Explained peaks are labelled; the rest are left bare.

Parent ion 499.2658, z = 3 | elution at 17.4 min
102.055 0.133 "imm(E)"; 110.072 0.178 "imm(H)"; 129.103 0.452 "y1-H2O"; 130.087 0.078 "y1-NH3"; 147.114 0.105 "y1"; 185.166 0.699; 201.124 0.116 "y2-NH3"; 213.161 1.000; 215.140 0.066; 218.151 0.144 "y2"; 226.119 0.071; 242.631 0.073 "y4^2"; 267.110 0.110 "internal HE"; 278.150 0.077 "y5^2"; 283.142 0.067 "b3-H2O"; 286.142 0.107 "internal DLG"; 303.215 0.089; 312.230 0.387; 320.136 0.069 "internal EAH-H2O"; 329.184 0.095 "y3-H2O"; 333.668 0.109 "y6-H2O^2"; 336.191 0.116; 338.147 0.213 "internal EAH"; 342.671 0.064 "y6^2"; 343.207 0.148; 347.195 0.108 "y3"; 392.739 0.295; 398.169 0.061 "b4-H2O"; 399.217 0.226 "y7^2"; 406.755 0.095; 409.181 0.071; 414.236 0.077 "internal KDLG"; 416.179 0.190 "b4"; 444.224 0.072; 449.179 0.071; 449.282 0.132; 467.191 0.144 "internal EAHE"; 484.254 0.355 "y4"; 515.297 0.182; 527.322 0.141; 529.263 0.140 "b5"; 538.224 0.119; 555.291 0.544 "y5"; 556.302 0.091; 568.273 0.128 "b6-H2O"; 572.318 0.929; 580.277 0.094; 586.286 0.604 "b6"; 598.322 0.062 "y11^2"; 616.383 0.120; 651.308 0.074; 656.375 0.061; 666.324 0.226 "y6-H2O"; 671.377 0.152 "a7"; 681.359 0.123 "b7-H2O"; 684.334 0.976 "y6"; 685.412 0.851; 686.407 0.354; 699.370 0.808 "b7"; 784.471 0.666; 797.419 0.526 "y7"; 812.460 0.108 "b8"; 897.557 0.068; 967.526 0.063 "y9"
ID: GDKDLGIIEAHEAK
Assignment confidence: 0.99
Modifications: none; Precursor error: +5.2 ppm; Share of listed intensity explained: 53%; Bond coverage: 11 of 13; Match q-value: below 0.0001; Source protein: Tryptophan synthase beta chain (trpB, A0A4P6HQK3); Position in protein: 379-392; Precursor neutral mass: 1494.776 Da; Stretches of unproven order: G1-K3

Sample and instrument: The digestion used trypsin. The instrument in this experiment was Orbitrap Exploris 480; ions were fragmented by HCD.